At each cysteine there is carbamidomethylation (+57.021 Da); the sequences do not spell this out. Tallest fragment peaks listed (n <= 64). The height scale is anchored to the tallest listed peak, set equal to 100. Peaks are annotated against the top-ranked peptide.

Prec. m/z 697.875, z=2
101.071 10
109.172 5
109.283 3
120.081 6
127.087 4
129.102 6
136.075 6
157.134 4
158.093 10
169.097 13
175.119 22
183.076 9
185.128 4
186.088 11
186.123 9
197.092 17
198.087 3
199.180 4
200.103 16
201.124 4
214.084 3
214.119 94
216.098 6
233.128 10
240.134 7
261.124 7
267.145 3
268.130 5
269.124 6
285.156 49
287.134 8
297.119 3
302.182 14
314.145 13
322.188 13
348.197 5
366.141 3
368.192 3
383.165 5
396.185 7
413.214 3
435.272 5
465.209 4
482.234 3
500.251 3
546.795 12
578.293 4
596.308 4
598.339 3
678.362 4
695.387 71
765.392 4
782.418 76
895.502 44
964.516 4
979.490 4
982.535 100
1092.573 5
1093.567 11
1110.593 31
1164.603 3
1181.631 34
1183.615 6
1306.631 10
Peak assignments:
  101.071 immonium Q
  120.081 immonium F
  136.075 immonium Y
  158.093 y1-NH3
  175.119 y1
  186.088 internal NA
  186.123 a2
  197.092 b2-NH3
  198.087 internal QS-H2O
  200.103 internal AQ
  201.124 internal SL
  214.119 b2
  216.098 internal QS
  233.128 internal PY-CO
  261.124 internal PY
  267.145 b3-H2O
  268.130 b3-NH3
  269.124 internal AQS-H2O
  285.156 b3
  287.134 internal AQS
  314.145 internal NAQ
  322.188 y2
  396.185 b4-NH3
  413.214 b4
  435.272 y3
  482.234 b5-H2O
  500.251 b5
  546.795 y9-H2O²⁺
  596.308 b6-NH3
  598.339 y4
  678.362 y5-NH3
  695.387 y5
  765.392 y6-NH3
  782.418 y6
  895.502 y7
  964.516 y8-H2O
  982.535 y8
  1093.567 y9-NH3
  1110.593 y9
  1164.603 y10-NH3
  1181.631 y10
Best candidate: VNAQSLSPYLFR
Confidence in the match: 99%
Calculated monoisotopic mass: 1393.7354 Da
Explained intensity: 86%
Bonds covered: 10 of 11
Species: Felis catus
Precursor neutral mass: 1393.735 Da
Order not fixed by the main ion series: V1-N2

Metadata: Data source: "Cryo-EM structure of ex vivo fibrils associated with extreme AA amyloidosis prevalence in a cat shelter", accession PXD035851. Sample: Felis catus. Sample conditions: strain: domestic short hair; material: kidney; health: AA amyloidosis with renal failure; setting: animal shelter. The proteins had been digested by trypsin. Instrument: Q Exactive (fragmentation by HCD).